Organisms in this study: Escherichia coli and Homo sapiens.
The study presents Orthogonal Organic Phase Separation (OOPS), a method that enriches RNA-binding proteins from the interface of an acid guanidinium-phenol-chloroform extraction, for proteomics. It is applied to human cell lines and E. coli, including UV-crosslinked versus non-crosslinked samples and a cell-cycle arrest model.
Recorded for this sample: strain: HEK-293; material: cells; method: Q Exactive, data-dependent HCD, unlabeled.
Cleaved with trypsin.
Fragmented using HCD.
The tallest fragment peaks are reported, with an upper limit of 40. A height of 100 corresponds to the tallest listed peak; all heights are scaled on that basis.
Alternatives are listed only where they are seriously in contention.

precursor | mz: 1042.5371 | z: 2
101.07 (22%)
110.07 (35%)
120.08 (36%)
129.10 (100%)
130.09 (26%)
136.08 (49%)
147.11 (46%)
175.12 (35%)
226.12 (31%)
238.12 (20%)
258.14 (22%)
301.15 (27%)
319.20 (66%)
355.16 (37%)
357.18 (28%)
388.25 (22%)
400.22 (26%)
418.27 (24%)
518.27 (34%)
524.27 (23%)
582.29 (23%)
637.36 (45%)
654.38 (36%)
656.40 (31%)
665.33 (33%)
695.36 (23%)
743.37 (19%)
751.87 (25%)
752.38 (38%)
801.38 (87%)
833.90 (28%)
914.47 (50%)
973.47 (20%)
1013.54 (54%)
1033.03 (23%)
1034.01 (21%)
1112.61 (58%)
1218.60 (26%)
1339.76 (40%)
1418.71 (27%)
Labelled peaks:
147.11 → y1
319.20 → y3
418.27 → y4
695.36 → y6
1218.60 → y11
1418.71 → y13
752.38 → b14^2
833.90 → b15^2
129.10 → y1-H2O
130.09 → y1-NH3
743.37 → b14-H2O^2
1034.01 → prec-NH3^2
258.14 → int SLG
110.07 → Imm-H
120.08 → Imm-F
136.08 → Imm-Y
Candidate peptides:
* DK[+58.0055]VAGHSLGYGFVNYVTAK [0.30]
* something else [0.70]